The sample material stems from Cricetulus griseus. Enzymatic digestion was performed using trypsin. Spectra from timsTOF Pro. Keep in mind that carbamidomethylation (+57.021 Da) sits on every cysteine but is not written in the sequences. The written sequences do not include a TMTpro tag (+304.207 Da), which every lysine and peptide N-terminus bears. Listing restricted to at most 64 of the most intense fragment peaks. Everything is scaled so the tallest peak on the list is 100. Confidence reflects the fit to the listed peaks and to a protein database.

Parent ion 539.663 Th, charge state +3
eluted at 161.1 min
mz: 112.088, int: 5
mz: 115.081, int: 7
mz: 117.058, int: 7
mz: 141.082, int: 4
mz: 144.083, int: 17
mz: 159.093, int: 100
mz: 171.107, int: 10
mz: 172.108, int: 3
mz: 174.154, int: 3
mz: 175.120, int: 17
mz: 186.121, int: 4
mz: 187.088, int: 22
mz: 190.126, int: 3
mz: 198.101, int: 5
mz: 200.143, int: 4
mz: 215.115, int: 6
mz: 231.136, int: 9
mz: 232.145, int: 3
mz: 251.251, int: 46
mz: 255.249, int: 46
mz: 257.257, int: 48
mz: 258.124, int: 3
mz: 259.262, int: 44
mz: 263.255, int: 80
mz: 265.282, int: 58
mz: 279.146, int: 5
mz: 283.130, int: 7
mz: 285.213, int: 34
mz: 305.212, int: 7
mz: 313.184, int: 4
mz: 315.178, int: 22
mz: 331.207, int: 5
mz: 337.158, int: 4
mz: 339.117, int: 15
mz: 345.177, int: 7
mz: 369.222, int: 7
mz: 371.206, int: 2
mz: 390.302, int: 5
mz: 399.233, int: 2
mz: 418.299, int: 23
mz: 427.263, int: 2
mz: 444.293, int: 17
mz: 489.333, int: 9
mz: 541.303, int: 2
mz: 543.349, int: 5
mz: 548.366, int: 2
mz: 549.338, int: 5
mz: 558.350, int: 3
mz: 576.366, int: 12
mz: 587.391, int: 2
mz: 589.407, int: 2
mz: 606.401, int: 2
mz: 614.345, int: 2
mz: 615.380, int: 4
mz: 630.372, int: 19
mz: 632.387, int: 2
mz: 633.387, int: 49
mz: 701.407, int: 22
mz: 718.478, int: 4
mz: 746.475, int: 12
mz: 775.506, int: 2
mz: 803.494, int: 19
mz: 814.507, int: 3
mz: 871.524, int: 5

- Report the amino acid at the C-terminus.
  The residue is arginine (R).

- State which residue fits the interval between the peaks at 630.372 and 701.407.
  Observed difference: 71.035. Matching residue: alanine (A). Residue mass: 71.037.

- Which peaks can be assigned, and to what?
  175.120 y1, 232.145 y2, 331.207 y3, 444.293 y4, 630.372 y5, 701.407 y6, 814.507 y7, 871.524 y8, 418.299 b1, 489.333 b2, 576.366 b3, 633.387 b4, 746.475 b5, 803.494 b6, 215.115 y2-NH3, 427.263 y4-NH3, 399.233 y7-NH3²⁺, 558.350 b3-H2O, 615.380 b4-H2O, 390.302 a1, 548.366 a3, 718.478 a5, 371.206 int(LAW), 112.088 immonium R-NH3, 159.093 immonium W, 305.212 whole tag

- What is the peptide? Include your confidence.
    IASGLGLAWIVGR (99%)

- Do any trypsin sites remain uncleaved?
  Zero missed sites.